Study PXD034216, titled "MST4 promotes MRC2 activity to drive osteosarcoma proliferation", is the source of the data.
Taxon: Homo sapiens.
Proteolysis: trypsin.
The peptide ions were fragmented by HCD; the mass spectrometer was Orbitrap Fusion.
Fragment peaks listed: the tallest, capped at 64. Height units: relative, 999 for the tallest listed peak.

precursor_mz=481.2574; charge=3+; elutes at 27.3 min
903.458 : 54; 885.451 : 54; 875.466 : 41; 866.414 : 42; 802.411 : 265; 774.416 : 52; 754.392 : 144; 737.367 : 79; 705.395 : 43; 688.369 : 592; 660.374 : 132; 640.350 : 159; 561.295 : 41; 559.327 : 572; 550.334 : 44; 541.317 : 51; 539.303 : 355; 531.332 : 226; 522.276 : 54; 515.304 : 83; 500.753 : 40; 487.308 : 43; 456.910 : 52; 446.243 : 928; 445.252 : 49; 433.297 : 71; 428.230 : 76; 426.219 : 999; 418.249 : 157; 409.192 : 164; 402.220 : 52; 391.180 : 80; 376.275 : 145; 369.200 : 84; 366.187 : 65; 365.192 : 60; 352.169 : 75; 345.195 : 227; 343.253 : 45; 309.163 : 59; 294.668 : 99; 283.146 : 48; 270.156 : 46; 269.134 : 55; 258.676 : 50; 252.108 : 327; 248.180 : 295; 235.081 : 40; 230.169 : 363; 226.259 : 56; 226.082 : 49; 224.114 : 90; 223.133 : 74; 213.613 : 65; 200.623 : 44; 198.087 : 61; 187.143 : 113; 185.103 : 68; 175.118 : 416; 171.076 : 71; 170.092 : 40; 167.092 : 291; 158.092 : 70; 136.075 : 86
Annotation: 175.118 is y1 | 369.200 is y2 | 185.103 is y2(2+) | 426.219 is y3 | 213.613 is y3(2+) | 539.303 is y4 | 270.156 is y4(2+) | 640.350 is y5 | 754.392 is y6 | 345.195 is b1 | 446.243 is b2 | 559.327 is b3 | 688.369 is b4 | 802.411 is b5 | 903.458 is b6 | 158.092 is y1-NH3 | 352.169 is y2-NH3 | 409.192 is y3-NH3 | 522.276 is y4-NH3 | 737.367 is y6-NH3 | 866.414 is y7-NH3 | 428.230 is b2-H2O | 541.317 is b3-H2O | 885.451 is b6-H2O | 418.249 is a2 | 531.332 is a3 | 660.374 is a4 | 774.416 is a5 | 875.466 is a6 | 224.114 is internal GH[Carbamidomethyl]-CO | 252.108 is internal GH[Carbamidomethyl] | 365.192 is internal IGH[Carbamidomethyl] | 230.169 is tag ion
Top hit: [TMT6plex]-DTLENTIGH[Carbamidomethyl]R
Match probability: 0.90
Could also be: -
Modifications: a TMT 6/10/11-plex tag on the N-terminus and carbamidomethylation on H9
Chemical formula: C57[13C]4H101N18[15N]O21
Theoretical neutral mass: 1440.7524 Da
Intensity explained: 75%
Bonds covered: 9 of 9
Protein: Enoyl-CoA delta isomerase 1, mitochondrial (ECI1, P42126)
Protein's organism: Homo sapiens
Neutral mass: 1440.750 Da
Residues whose order the peaks leave open: none